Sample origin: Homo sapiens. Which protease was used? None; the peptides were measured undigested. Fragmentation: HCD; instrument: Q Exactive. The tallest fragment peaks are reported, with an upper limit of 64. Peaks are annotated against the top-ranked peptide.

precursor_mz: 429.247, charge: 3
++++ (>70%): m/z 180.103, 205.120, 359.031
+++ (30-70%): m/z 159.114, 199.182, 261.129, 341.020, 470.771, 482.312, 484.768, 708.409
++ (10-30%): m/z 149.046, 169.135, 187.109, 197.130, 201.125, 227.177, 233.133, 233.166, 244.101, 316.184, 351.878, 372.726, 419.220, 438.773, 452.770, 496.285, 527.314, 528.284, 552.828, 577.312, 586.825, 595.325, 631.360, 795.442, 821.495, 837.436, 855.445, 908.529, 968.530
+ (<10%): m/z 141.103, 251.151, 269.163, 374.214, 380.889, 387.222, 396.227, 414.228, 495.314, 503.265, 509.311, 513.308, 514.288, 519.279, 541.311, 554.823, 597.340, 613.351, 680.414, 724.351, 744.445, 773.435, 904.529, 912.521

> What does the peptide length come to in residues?
11 residues long.

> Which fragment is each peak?
187.109 [y2-H2O+]; 197.130 [b2-CH4SO+]; 205.120 [y2+]; 233.133 [a2+]; 261.129 [b2+]; 374.214 [b3+]; 419.220 [b7-H2O++]; 484.768 [b8++]; 513.308 [y9++]; 541.311 [b9++]; 554.823 [y10-CH4SO++]; 586.825 [y10++]; 837.436 [b7-H2O+]; 855.445 [b7+]; 904.529 [b8-CH4SO+]; 912.521 [y8+]; 968.530 [b8+]

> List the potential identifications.
IM(+15.99)LSEKHLISV
Confidence in the match: secure
Could also be: n/a

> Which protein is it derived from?
SH3KBP1-binding protein 1 (SHKBP1, Q8TBC3), residues 436 to 446.

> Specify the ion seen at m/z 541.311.
The ion b9++ accounts for m/z 541.311: the first 9 residues (IMLSEKHLI), charge 2+.

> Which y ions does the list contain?
y2, y8, y9 and y10.

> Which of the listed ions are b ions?
b2, b3, b7, b8 and b9.